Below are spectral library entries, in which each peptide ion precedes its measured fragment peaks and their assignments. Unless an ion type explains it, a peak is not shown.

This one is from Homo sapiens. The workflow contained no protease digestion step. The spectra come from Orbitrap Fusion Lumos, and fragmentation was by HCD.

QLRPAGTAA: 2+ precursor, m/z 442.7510
- ion at 161.092, 657 "y2"
- ion at 214.155, 92 "a2"
- ion at 226.119, 52 "int. PAG"
- ion at 242.150, 90 "b2"
- ion at 353.703, 515 "b7-H2O^2"
- ion at 362.708, 88 "b7^2"
- ion at 381.225, 157 "b3-NH3"
- ion at 389.221, 250 "b8-H2O^2"
- ion at 398.251, 139 "b3"
- ion at 433.746, 611 "p-H2O^2"
- ion at 549.315, 206 "b5-NH3"
- ion at 566.340, 64 "b5"
- ion at 595.369, 58 "a6"
- ion at 606.336, 253 "b6-NH3"
- ion at 623.364, 338 "b6"
- ion at 643.353, 258 "y7"
- ion at 696.415, 402 "a7"
- ion at 706.400, 726 "b7-H2O"
- ion at 724.411, 1000 "b7"
- ion at 756.434, 57 "y8"
- ion at 767.450, 251 "a8"
- ion at 777.434, 66 "b8-H2O"
- ion at 778.426, 110 "b8-NH3"
- ion at 795.447, 250 "b8"
Certainty: 99%

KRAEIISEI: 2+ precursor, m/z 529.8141
- ion at 132.102, 297 "y1"
- ion at 173.129, 24 "int. IS-CO"
- ion at 183.113, 24 "int. IS-H2O"
- ion at 189.087, 224 "int. SE-CO"
- ion at 199.071, 56 "int. SE-H2O"
- ion at 199.181, 45 "int. II-CO"
- ion at 201.123, 36 "int. IS"
- ion at 217.082, 605 "int. SE"
- ion at 227.175, 29 "int. II"
- ion at 243.134, 526 "y2-H2O"
- ion at 261.145, 77 "y2"
- ion at 268.177, 24 "b2-NH3"
- ion at 285.203, 23 "b2"
- ion at 299.687, 74 "b5^2"
- ion at 330.166, 118 "y3-H2O"
- ion at 348.177, 106 "y3"
- ion at 356.229, 77 "b6^2"
- ion at 390.740, 48 "b7-H2O^2"
- ion at 399.746, 98 "b7^2"
- ion at 455.261, 130 "b8-H2O^2"
- ion at 461.262, 18 "y4"
- ion at 464.267, 297 "b8^2"
- ion at 485.284, 212 "b4"
- ion at 520.810, 82 "p-H2O^2"
- ion at 570.373, 111 "a5"
- ion at 581.342, 37 "b5-NH3"
- ion at 598.367, 493 "b5"
- ion at 683.456, 381 "a6"
- ion at 694.426, 49 "b6-NH3"
- ion at 711.452, 1000 "b6"
- ion at 770.489, 87 "a7"
- ion at 780.473, 382 "b7-H2O"
- ion at 798.484, 452 "b7"
- ion at 899.532, 173 "a8"
- ion at 909.516, 48 "b8-H2O"
- ion at 910.507, 37 "b8-NH3"
- ion at 927.526, 862 "b8"
Certainty: 99%